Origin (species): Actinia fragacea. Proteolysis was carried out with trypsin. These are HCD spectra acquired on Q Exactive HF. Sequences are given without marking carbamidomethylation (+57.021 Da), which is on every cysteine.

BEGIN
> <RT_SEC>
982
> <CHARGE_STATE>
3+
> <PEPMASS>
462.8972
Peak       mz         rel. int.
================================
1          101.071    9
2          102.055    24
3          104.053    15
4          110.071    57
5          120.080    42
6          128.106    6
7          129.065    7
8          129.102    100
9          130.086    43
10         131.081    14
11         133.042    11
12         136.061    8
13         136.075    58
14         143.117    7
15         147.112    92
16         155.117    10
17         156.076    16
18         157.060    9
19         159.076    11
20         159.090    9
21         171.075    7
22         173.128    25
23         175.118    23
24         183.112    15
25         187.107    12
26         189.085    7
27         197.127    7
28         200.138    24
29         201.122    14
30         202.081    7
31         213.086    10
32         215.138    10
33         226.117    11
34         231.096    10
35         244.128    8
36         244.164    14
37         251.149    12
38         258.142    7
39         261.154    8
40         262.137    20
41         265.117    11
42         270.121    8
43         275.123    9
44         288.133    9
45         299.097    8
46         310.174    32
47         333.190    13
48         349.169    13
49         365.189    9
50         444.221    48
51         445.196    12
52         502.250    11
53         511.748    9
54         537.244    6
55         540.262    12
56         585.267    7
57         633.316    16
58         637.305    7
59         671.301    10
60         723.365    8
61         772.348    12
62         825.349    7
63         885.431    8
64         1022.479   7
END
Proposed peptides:
1) NLHHITMTEYK (0.99)
Modified residues: none
Molecular formula: C61H95N17O18S
Calculated monoisotopic mass: 1385.6762 Da
Error: -4.6 ppm
Protein: 2,3-bisphosphoglycerate-independent phosphoglycerate mutase (LOC116302246, A0A6P8IKM3)
Position in protein: 291-301
Marked peaks: 129.102 y1-H2O, 147.112 y1, 136.075 immonium Y, 110.071 immonium H, 130.086 y1-NH3, 310.174 y2, 200.138 a2, 102.055 immonium E, 104.053 immonium M, 540.262 y4, 772.348 y6, 502.250 b4, 671.301 y5, 365.189 b3, 511.748 y8++, 885.431 y7